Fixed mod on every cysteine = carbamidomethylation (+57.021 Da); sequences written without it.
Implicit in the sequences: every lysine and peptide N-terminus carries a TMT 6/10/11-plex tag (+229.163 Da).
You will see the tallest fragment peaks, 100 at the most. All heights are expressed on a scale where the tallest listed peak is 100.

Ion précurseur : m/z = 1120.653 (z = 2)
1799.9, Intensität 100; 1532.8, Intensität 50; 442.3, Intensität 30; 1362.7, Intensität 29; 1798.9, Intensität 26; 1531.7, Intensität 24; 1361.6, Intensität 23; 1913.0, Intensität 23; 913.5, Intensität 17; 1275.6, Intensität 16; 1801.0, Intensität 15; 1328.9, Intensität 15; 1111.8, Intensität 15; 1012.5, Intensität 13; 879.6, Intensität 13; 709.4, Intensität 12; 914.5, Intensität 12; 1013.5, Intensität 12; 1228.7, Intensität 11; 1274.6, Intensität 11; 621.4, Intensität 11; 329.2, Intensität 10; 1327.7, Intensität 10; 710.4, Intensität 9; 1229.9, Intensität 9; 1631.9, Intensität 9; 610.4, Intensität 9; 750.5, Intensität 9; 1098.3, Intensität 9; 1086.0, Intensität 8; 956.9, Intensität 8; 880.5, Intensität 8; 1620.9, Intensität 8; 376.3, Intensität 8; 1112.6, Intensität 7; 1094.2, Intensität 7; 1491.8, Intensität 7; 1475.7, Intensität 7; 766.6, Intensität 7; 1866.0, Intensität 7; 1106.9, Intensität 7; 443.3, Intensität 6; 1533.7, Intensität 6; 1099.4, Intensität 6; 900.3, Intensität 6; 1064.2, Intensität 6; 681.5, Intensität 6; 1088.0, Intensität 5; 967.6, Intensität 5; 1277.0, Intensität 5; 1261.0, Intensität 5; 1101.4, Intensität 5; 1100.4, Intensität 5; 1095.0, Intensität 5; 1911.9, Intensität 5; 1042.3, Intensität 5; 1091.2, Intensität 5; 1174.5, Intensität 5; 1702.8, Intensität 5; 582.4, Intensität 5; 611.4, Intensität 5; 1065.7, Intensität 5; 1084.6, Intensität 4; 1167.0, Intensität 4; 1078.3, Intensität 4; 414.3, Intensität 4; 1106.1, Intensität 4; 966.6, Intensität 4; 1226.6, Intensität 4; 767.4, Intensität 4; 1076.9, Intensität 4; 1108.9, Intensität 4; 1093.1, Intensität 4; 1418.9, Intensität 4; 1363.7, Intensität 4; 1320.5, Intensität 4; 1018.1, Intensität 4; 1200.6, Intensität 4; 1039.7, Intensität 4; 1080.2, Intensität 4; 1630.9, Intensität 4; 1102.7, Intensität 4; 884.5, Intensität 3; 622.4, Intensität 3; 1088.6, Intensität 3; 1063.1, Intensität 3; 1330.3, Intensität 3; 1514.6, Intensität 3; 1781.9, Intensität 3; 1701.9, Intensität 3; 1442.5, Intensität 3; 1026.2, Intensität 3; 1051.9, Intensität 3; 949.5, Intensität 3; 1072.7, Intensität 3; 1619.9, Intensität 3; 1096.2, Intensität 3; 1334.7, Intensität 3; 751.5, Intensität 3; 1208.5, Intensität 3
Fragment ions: 442.3 (b2) | 1798.9 (y14) | 1531.7 (y11) | 1361.6 (y9) | 913.5 (y5) | 1111.8 (precursor-H2O++) | 1012.5 (y6) | 879.6 (b7) | 709.4 (b5) | 914.5 (y5 isotope) | 1228.7 (b10) | 1274.6 (y8) | 621.4 (y3) | 329.2 (b1) | 1327.7 (b11) | 1229.9 (b10 isotope) | 610.4 (b4) | 750.5 (y4) | 956.9 (y15++) | 880.5 (b7 isotope) | 376.3 (y1) | 443.3 (b2 isotope) | 582.4 (a4) | 611.4 (b4 isotope) | 414.3 (a2) | 966.6 (b8) | 1630.9 (y12) | 622.4 (y3 isotope) | 1781.9 (y14-NH3) | 1701.9 (y13) | 1619.9 (b13) | 751.5 (y4 isotope)
Top candidate: VLPAVGISYVVYENMK
Confidence: firm, 99%
Modifications: only the fixed ones; Molecular formula: C99[13C]8H172N20[15N]2O27S; Monoisotopic mass: 2239.2692 Da; Intensity explained: 38%; Bond coverage: 12 of 15; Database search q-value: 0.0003; Order not shown by the fragments: G6-I7, Y9-V10, N14-M15

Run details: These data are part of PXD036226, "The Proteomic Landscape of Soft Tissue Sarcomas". The material is from Homo sapiens. FFPE deparaffinisation, heat lysis, FASP trypsin digestion, TMT 11-plex labelling with pooled reference (131C), high-pH reversed-phase fractionation into 10 fractions, nanoLC on C18 50 cm, Orbitrap Fusion Lumos SPS-MS3. Conditions of this sample: material: formalin-fixed paraffin-embedded tumour tissue; clinical group: soft tissue sarcoma; mixed: 10 sarcoma patient samples plus pooled reference; fraction: high-pH fraction 04. The enzyme used for digestion was trypsin. Setup: Orbitrap Fusion Lumos, CID. The fragment scans are low resolution (about ±0.5 m/z).